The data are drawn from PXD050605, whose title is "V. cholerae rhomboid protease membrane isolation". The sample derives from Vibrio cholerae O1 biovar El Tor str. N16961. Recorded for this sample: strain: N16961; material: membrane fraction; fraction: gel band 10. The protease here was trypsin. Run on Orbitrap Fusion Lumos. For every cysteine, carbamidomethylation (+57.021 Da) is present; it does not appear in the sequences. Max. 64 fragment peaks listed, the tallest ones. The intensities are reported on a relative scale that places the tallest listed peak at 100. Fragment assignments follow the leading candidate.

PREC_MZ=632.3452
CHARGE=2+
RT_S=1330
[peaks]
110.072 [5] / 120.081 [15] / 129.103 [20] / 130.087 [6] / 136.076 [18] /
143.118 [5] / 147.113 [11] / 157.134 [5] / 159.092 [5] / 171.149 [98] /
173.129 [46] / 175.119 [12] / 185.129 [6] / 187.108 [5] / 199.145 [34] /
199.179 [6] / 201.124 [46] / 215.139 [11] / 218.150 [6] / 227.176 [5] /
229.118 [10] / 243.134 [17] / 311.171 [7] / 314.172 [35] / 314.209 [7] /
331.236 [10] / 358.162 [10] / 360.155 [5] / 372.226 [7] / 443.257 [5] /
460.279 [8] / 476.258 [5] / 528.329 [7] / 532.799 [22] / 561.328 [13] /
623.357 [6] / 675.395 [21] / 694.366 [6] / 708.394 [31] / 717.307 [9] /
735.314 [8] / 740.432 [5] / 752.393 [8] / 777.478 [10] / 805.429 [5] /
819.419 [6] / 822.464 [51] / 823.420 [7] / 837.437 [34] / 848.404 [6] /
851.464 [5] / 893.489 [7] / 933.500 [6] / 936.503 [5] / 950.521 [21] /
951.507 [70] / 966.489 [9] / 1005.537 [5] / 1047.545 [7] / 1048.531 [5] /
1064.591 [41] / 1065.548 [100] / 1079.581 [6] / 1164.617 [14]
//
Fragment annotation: 147.11 y1+, 218.15 y2+, 331.24 y3+, 460.28 y4+, 561.33 y5+, 708.39 y6+, 837.44 y7+, 950.52 y8+, 1065.55 y9+, 1164.62 y10+, 199.15 b2+, 314.17 b3+, 129.10 y1-H2O+, 130.09 y1-NH3+, 201.12 y2-NH3+, 314.21 y3-NH3+, 819.42 y7-H2O+, 933.50 y8-NH3+, 1047.55 y9-H2O+, 1048.53 y9-NH3+, 171.15 a2+, 157.13 internal LA-CO, 185.13 internal LA, 215.14 internal LE-CO, 229.12 internal DL, 243.13 internal LE, 358.16 internal DLE, 120.08 immonium F
Peptide matches:
1. VVDLEFTELAK: 99%
Chemical formula: C58H94N12O19
Matched intensity: 57%
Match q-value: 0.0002
Species: Vibrio cholerae
Precursor neutral mass: 1262.676 Da
Order not fixed by the main ion series: none